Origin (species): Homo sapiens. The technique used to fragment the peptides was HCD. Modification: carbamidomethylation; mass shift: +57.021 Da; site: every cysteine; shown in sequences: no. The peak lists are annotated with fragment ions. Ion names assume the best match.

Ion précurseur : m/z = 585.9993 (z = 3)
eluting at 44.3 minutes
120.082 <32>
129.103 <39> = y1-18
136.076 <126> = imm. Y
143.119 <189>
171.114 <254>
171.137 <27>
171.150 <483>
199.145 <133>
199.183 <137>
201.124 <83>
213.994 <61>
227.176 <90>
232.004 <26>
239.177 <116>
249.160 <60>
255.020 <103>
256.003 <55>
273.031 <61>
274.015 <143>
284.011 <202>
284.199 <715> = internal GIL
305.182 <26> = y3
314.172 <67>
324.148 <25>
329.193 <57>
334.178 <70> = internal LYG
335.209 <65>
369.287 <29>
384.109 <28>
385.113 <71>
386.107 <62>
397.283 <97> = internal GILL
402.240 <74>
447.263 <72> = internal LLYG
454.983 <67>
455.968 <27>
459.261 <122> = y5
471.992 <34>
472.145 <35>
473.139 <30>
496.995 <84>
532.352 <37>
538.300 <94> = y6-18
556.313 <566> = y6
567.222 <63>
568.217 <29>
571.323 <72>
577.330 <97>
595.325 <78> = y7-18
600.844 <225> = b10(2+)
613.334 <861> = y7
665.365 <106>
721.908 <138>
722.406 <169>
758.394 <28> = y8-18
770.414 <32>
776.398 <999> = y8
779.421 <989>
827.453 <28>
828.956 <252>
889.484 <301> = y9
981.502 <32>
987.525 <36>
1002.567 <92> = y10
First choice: (ac)-RQRTGILLYGPPGTGK (0.90)
Modified residues: acetylation on the N-terminus
Chemical formula: C78H130N24O22
Theoretical neutral mass: 1754.9792 Da
Precursor mass error: -1.8 ppm
Cleavages seen: 7 of 15
Protein match: Peroxisomal ATPase PEX1 (PEX1, O43933)
Location: 872-887
Protein's organism: Homo sapiens
Stretches of unproven order: R1-I6, P12-G13, T14-K16